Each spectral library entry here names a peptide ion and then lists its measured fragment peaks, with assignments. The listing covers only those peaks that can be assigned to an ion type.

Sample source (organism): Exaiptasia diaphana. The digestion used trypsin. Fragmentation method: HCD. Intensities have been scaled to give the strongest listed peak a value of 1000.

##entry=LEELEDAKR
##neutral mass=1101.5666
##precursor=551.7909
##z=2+
| Product m/z | rel. int. | annotation |
| :-: | :-: | :-: |
| 158.09 | 288 | y1-NH3 |
| 175.12 | 725 | y1 |
| 215.14 | 1000 | a2 |
| 243.13 | 520 | b2 |
| 357.22 | 66 | y3-NH3 |
| 372.18 | 178 | b3 |
| 374.25 | 527 | y3 |
| 421.72 | 97 | y7-H2O(2+) |
| 489.28 | 343 | y4 |
| 618.32 | 650 | y5 |
| 731.40 | 632 | y6 |
| 842.43 | 239 | y7-H2O |
| 860.45 | 843 | y7 |
| 971.48 | 67 | y8-H2O |
| 989.49 | 358 | y8 |
P(correct): 99%